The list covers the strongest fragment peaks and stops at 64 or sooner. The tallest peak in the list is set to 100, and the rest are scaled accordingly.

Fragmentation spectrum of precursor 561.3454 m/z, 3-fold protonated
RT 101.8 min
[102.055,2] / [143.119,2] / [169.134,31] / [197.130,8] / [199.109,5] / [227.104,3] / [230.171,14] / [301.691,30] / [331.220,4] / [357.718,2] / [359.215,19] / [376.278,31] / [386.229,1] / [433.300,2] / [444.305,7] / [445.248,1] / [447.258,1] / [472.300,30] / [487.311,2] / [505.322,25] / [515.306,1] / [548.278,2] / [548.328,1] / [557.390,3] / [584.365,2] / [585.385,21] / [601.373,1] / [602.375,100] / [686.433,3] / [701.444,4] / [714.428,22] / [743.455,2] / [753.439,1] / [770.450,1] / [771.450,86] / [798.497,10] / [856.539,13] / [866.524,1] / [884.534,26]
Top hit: [TMT6plex]-EILEGIPVPEK[TMT6plex]
Estimated confidence: 99%
PTMs: a TMT 6/10/11-plex tag on the N-terminus and a TMT 6/10/11-plex tag on K11 | Calculated monoisotopic mass: 1681.0068 Da | Precursor error: +4.5 ppm | Bonds covered: 10 of 10 | From protein: Geranylgeranyl pyrophosphate synthase-like protein (Dhaf_0098, B8FY62) | Position in protein: 295-305 | Protein's organism: Desulfitobacterium hafniense | Neutral mass: 1681.014 Da | Stretches of unproven order: none
Annotated peaks: immonium E 102.055, internal PV-CO 169.134, internal PV 197.130, internal PE-CO 199.109, internal PE 227.104, whole tag 230.171, y3++ 301.691, a1 331.220, b1 359.215, y1 376.278, a2 444.305, b2 472.300, y2-H2O 487.311, y2 505.322, a3 557.390, y3-H2O 584.365, b3 585.385, y3 602.375, a4 686.433, y4 701.444, b4 714.428, a5 743.455, b5-H2O 753.439, b5 771.450, y5 798.497, a6 856.539, b6-H2O 866.524, b6 884.534

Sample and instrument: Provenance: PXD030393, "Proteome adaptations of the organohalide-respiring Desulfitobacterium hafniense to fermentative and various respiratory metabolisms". Source organism: Desulfitobacterium hafniense DCB-2. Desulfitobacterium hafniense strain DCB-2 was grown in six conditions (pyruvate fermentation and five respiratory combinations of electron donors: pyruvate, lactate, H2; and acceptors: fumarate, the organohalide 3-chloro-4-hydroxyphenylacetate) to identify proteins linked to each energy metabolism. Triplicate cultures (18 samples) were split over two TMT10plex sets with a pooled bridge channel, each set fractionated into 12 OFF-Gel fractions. Recorded for this sample: strain: DCB-2; material: cells; extract: OFF-Gel peptide fraction; fraction: 01. Proteins were subjected to digestion with trypsin. Mass spectrometer: Orbitrap Fusion Lumos. Fragmentation method: HCD.